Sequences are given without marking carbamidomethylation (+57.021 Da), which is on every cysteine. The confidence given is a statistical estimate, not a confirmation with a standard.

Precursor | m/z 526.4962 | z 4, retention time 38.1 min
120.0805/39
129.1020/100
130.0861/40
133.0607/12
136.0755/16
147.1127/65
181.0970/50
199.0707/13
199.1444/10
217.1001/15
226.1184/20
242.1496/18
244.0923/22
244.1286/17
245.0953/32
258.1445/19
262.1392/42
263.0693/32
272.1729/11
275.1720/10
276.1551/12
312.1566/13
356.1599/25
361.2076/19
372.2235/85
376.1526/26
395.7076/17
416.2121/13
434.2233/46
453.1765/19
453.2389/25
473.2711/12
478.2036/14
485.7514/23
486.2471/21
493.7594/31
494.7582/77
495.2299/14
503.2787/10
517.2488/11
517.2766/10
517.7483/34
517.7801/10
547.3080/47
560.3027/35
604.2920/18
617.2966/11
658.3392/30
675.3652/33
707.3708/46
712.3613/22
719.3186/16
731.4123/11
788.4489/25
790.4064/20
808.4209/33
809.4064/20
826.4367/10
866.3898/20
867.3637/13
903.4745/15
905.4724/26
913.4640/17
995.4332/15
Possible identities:
1. KNN(+0.98)HQEDKIEFDNEVDK, moderate
2. KN(+0.98)NHQEDKIEFDNEVDK, very weak
Protein: Receptor-type tyrosine-protein phosphatase C (PTPRC, P08575) | Location: 1238-1254
Fragment annotation under the best match: [(129.1020, "y1-H2O"), (147.1127, "y1"), (262.1392, "y2"), (130.0861, "y1-NH3"), (120.0805, "immonium F"), (866.3898, "y7"), (226.1184, "b2-NH3"), (361.2076, "y3"), (604.2920, "y5"), (244.1286, "y2-H2O"), (719.3186, "y6"), (995.4332, "y8"), (478.2036, "b4-NH3"), (495.2299, "b4"), (867.3637, "b7")]

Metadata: Species of origin: Homo sapiens. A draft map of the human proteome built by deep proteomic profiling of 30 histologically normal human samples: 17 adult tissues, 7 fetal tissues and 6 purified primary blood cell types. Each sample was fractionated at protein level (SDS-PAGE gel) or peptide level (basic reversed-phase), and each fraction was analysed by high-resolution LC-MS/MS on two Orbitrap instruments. Experimental condition: clinical group: histologically normal; time: adult; material: CD8+ T cells; extract: SDS-PAGE gel protein fractionation; method: gel fractionation, LTQ Orbitrap Elite; fraction: 04. enzyme=trypsin. How were the ions fragmented? By HCD.